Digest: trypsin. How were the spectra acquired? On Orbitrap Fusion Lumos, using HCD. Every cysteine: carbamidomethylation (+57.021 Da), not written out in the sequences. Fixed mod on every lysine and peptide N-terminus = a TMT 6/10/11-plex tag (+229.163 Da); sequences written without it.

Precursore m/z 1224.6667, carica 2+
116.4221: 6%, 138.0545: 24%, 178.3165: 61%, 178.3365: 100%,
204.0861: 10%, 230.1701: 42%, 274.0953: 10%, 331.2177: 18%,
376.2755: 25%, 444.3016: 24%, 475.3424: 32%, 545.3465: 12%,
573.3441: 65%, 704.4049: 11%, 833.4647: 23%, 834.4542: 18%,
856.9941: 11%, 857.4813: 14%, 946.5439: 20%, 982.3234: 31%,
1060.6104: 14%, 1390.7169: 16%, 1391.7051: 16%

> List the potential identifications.
TLEPYILPFMFYNDVK [confident]

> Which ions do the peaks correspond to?
cleaved tag (230.1701); b1+ (331.2177); y1+ (376.2755); b2+ (444.3016); y2+ (475.3424); a3+ (545.3465); b3+ (573.3441); b5+ (833.4647); b6+ (946.5439)

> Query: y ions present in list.
y1 and y2.

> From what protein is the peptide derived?
Structural maintenance of chromosomes flexible hinge domain-containing protein 1 (SMCHD1, A6NHR9), residues 1603 to 1618.

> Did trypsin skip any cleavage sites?
No site was missed.